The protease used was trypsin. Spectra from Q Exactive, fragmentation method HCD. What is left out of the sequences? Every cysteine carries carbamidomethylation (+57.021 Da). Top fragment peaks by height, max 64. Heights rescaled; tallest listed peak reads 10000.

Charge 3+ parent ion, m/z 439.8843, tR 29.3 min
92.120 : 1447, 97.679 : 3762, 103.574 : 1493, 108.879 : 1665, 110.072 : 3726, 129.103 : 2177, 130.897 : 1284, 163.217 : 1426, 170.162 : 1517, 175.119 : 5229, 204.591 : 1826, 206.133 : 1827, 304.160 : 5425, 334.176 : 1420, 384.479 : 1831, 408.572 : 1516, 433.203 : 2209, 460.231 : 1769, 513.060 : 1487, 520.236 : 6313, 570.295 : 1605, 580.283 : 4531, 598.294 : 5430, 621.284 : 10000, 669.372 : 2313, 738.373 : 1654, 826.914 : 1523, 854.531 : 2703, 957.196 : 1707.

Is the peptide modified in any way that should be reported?
No modifications to list.

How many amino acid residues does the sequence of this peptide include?
12 residues.

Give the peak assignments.
621.284 (y5) | 520.236 (y4) | 598.294 (b6) | 304.160 (y2) | 175.119 (y1) | 580.283 (b6-H2O) | 433.203 (y3) | 570.295 (a6)

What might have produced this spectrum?
1) GAREPSVTSEER - 99%

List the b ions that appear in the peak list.
b6.

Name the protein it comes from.
Fungal lipase-type domain-containing protein (LtaPh_3521900, A0A640KYU5, Leishmania tarentolae), residues 526 to 537.

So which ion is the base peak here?
The ion at m/z 621.284 is y5, corresponding to the last 5 residues (TSEER), charge 1+.